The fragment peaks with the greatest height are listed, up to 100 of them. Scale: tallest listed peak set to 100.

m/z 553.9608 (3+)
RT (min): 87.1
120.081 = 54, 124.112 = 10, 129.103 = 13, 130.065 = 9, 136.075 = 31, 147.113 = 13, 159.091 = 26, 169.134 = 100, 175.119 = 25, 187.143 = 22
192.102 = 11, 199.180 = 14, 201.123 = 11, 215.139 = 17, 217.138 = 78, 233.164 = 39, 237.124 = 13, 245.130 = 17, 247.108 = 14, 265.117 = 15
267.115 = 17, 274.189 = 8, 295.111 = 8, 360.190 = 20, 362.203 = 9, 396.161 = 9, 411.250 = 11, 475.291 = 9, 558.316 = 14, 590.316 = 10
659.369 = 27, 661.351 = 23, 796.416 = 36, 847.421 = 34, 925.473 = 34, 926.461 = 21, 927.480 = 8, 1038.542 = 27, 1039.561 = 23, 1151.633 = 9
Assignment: IMYTILEHTFHVR (prob. 99%)
PTMs: none | Elemental formula: C77H118N20O19S | Monoisotopic mass: 1658.8603 Da | Share of listed intensity explained: 55% | From protein: Glycine--tRNA ligase (Gars1, Q5I0G4) | Taxon: Rattus norvegicus | Neutral mass: 1658.861 Da
Fragment assignments:
120.081 F immonium
136.075 Y immonium
175.119 y1+
187.143 int TI-CO
215.139 int TI
217.138 a2+
237.124 int YT-CO
245.130 b2+
247.108 int YT-H2O
265.117 int YT
267.115 int MY-CO
274.189 y2+
295.111 int MY
396.161 int MYT
411.250 y3+
558.316 y4+
659.369 y5+
796.416 y6+
925.473 y7+
1038.542 y8+
1151.633 y9+

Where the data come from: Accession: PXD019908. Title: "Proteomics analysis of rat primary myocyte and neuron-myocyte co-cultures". Material from Rattus norvegicus was analysed. Recorded for this sample: material: neonatal cardiomyocyte and sympathetic neuron co-culture cells; treatment: co-culture with sympathetic stellate neurons. Digest: trypsin. Mass spectrometer used: Q Exactive.